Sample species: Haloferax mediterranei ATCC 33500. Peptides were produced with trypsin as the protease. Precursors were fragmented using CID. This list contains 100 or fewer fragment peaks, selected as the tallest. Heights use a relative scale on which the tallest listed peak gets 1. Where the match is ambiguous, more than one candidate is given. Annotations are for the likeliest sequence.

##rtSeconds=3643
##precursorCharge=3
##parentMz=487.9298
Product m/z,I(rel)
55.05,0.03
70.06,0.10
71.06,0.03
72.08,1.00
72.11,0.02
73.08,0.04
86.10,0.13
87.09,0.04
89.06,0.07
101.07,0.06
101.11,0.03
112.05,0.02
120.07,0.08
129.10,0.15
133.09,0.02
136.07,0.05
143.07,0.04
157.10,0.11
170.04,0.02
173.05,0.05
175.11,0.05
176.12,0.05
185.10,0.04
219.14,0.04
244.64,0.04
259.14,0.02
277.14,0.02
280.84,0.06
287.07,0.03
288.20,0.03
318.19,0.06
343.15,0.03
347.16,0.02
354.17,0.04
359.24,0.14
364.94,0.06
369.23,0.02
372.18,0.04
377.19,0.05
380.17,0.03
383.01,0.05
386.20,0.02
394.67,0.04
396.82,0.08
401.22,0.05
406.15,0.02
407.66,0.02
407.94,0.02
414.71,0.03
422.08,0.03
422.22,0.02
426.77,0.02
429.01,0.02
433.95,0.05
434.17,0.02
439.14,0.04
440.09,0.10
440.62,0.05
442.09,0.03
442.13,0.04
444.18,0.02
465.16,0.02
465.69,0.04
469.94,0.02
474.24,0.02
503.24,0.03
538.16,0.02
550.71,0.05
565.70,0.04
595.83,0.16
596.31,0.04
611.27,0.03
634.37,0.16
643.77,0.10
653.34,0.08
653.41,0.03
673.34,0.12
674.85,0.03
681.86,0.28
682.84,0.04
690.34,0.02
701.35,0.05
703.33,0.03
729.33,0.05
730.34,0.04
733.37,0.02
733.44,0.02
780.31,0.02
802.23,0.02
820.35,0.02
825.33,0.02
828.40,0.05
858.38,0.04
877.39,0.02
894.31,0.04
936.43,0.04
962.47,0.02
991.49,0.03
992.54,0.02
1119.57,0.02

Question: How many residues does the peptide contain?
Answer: Its length is 13 residues.

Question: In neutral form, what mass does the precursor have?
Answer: 1460.768 Da, which is the difference m/z − 1.00728 multiplied by 3.

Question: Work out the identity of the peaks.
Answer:
72.08,imm V
86.10,imm L/I
101.07,imm Q
129.10,a2
157.10,b2
288.20,y2
359.24,y3
372.18,internal-GN[+0.9840]AK
414.71,b8 2+
595.83,y10 2+
634.37,y5
653.34,y11 2+
673.34,y12-NH3 2+
681.86,y12 2+
701.35,a7
729.33,b7
733.44,y6
828.40,b8

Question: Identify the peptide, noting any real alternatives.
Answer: VGN[+0.9840]AKEEVFQALR, 0.90

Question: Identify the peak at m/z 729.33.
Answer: At m/z 729.33: b7, corresponding to the first 7 residues (VGNAKEE), charge 1+.

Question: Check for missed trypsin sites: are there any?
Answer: 1, after K5.